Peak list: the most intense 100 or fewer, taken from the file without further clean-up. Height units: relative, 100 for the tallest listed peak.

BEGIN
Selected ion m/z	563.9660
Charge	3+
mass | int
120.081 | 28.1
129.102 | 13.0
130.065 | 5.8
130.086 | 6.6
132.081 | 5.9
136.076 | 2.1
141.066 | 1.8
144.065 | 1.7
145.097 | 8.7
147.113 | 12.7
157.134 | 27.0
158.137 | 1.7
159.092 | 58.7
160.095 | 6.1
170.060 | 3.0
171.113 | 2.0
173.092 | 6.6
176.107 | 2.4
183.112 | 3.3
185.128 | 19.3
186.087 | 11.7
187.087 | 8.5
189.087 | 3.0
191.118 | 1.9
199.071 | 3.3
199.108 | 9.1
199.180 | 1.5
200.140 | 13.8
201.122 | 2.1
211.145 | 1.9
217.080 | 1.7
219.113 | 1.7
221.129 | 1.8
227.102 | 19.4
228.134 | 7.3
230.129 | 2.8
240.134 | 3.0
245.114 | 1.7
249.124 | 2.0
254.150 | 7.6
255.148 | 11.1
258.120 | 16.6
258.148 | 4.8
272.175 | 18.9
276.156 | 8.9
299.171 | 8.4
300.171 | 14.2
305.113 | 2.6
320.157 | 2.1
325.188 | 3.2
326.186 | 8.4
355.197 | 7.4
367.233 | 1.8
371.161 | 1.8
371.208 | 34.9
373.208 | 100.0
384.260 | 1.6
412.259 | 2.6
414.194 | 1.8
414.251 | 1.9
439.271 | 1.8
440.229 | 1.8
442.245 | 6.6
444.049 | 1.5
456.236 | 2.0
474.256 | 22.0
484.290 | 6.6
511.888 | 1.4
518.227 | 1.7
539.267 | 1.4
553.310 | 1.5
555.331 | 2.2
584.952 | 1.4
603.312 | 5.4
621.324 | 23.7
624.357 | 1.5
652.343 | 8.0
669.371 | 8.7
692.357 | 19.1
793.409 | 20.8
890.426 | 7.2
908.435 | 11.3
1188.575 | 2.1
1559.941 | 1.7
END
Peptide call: IAWLANLDTAFTPEK, probability 99%
PTMs: none | Elemental formula: C79H120N18O23 | Mass error: -0.7 ppm | Matched intensity: 82% | Backbone bonds with an ion: 13 of 14
Identified fragments: 147.113 y1, 276.156 y2, 373.208 y3, 474.256 y4, 621.324 y5, 692.357 y6, 793.409 y7, 908.435 y8, 185.128 b2, 371.208 b3, 484.290 b4, 555.331 b5, 669.371 b6, 129.102 y1-H2O, 130.086 y1-NH3, 258.148 y2-H2O, 355.197 y3-H2O, 603.312 y5-H2O, 890.426 y8-H2O, 652.343 b6-NH3, 157.134 a2, 145.097 internal TA-CO, 171.113 internal TP-CO, 173.092 internal TA, 186.087 internal AN, 189.087 internal DT-CO, 191.118 internal AF-CO, 199.071 internal DT-H2O, 199.108 internal TP, 200.140 internal NL-CO, 217.080 internal DT, 219.113 internal AF, 221.129 internal FT-CO, 227.102 internal PE, 228.134 internal NL, 249.124 internal FT, 272.175 internal WL-CO, 299.171 internal LAN, 300.171 internal WL, 442.245 internal AWLA, 120.081 imm F, 159.092 imm W, 158.137 a2 iso1, 160.095 imm W iso1

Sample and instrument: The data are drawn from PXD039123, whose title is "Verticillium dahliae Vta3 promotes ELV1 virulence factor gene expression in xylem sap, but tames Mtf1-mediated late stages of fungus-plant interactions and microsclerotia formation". Material from Verticillium dahliae JR2 was analysed. The study examines how the transcription factor Vta3 of the tomato wilt fungus Verticillium dahliae controls virulence genes and the regulator Mtf1. For proteomics, GFP-Trap pull-downs from the wild type, a free-GFP strain and a Vta3-GFP strain tested whether Mtf1 co-purifies with Vta3. Mycelium grown 5 days in potato dextrose medium; protein extraction, GFP-Trap agarose pull-down, chloroform-methanol extraction, trypsin digest with RapiGest, StageTip cleanup; nanoLC-MS/MS on Q Exactive HF (HCD), MaxQuant/Perseus label-free analysis. Sample details: strain: JR2; material: mycelium; medium: potato dextrose medium; time: 5 days growth; extract: GFP-Trap pull-down eluate. Proteins were digested with trypsin. Instrument of acquisition: Q Exactive HF. Note that fragments of known charge are reported as if singly charged.